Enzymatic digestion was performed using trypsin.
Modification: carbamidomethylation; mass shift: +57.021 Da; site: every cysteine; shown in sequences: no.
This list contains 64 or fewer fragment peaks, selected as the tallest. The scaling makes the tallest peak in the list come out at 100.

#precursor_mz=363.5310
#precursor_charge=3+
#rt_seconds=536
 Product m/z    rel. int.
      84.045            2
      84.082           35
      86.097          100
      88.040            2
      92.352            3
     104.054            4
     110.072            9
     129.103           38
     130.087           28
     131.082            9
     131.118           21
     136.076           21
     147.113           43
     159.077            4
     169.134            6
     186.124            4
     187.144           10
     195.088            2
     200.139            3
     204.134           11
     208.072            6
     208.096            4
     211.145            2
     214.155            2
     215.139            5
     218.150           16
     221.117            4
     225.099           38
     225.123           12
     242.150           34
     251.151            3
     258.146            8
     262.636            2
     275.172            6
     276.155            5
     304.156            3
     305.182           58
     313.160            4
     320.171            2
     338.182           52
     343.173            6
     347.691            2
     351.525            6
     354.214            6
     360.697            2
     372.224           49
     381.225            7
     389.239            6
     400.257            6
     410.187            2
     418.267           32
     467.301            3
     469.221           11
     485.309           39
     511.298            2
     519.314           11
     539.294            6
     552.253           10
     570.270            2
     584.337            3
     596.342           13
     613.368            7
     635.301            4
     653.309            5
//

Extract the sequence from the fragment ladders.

Precursor: m/z 363.5310; charge: 3+; neutral mass: 1087.571 Da.

Beginning at water plus a proton (19.018), read the y ions from the C-terminus:
y1 147.113: +128.095 = K
y2 218.150: +71.037 = A
y3 305.182: +87.032 = S
y4 418.267: +113.085 = L/I
y5 519.314: +101.047 = T
Final y -> MH+: 569.26 = residues not identified by this step

b series, read from the N-terminus, beginning at a proton (1.007):
b2 225.099: +224.092 = a gap (could be H + S, in either order)
b3 338.182: +113.083 = L/I
b4 469.221: +131.039 = M
b5 570.270: +101.049 = T

These steps get as far as [224.092 Da]LMTTLSAK, leaving the gaps open. L is written for L/I.

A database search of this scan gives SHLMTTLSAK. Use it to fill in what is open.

Gap 224.092 -> SH (224.091)
Peptide mass: 1087.570 Da (calculated).

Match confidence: 0.99
Labelled peaks:
imm K-NH3 84.082
imm L/I 86.097
imm M 104.054
imm H 110.072
y1-H2O 129.103
y1-NH3 130.087
internal SA-CO 131.082
y1 147.113
internal SA 159.077
internal TL-CO 187.144
y2-H2O 200.139
internal TL 215.139
y2 218.150
b2 225.099
internal HL 251.151
y3 305.182
b3-H2O 320.171
b3 338.182
y4-H2O 400.257
y4 418.267
b4 469.221
y5 519.314
b5 570.270
b6-H2O 653.309